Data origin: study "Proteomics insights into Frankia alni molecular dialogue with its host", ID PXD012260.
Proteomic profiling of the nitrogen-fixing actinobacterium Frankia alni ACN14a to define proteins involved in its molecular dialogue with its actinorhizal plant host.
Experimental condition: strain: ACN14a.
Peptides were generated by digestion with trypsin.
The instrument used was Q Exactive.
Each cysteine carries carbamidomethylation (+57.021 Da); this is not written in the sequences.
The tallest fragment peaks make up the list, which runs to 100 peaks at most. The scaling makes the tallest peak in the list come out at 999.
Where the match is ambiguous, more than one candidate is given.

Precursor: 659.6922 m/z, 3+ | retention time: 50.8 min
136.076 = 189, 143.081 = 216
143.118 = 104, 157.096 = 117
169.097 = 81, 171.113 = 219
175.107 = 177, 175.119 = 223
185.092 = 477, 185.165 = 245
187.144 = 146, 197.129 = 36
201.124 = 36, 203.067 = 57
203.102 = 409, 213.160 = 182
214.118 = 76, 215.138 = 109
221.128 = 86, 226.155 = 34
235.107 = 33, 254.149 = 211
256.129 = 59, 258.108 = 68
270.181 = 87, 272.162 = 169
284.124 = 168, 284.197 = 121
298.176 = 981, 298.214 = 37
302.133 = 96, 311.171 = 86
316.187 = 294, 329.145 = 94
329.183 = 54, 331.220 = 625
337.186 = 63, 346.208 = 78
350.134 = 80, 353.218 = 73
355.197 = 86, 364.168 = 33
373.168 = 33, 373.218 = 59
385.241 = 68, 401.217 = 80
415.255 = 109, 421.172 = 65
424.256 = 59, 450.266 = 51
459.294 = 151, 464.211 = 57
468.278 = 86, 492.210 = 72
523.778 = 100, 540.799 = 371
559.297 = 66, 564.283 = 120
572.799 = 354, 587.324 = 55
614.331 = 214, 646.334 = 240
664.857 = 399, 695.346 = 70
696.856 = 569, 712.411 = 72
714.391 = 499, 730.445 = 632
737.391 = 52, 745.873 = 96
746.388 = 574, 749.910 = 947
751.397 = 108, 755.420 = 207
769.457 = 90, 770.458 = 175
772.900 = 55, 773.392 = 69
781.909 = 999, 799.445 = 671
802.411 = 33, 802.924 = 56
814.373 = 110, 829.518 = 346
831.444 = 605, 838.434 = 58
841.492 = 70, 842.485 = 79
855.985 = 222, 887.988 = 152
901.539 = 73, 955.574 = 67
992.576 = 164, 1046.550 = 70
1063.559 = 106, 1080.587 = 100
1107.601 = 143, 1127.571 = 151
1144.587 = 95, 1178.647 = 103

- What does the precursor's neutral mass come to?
  M = (m/z − 1.00728) × 3 = 1976.055 Da.

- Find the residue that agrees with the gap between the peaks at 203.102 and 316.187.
  The interval measures 113.085 and matches leucine or isoleucine (L/I), residue mass 113.084.

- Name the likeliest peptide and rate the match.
  1) TTIVAVTFPGGVIM[Oxidation]AGDRR (0.95)

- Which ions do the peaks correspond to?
  175.12 = y1 +R; 331.22 = y2 +R; 1144.59 = y11; 572.80 = y11++; 646.33 = y12++ +F; 696.86 = y13++ +T; 746.39 = y14++ +V; 781.91 = y15++ +A; 831.44 = y16++ +V; 887.99 = y17++ +I; 203.10 = b2 +TT; 316.19 = b3 +I; 415.26 = b4 +V; 1080.59 = y11-CH4SO; 1127.57 = y11-NH3; 540.80 = y11-CH4SO++; 564.28 = y11-NH3++; 614.33 = y12-CH4SO++; 664.86 = y13-CH4SO++; 714.39 = y14-CH4SO++; 737.39 = y14-H2O++; 749.91 = y15-CH4SO++; 772.90 = y15-H2O++; 773.39 = y15-NH3++; 799.45 = y16-CH4SO++; 855.99 = y17-CH4SO++; 185.09 = b2-H2O; 298.18 = b3-H2O; 468.28 = b5-H2O; 175.11 = a2; 143.12 = internal VA-CO; 157.10 = internal GV; 171.11 = internal VA; 185.17 = internal IV-CO; 187.14 = internal TI-CO; 197.13 = internal TI-H2O; 201.12 = internal VT; 213.16 = internal IV; 214.12 = internal GGV; 215.14 = internal TI; 254.15 = internal AVT-H2O; 270.18 = internal VAV; 272.16 = internal AVT; 284.20 = internal IVA; 311.17 = internal PGGV; 385.24 = internal TIVA; 424.26 = internal PGGVI

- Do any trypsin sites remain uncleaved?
  Count: 1. Location: after R18.

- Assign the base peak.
  Identity of m/z 781.909: y15++ - the last 15 residues (AVTFPGGVIMAGDRR), charge 2+.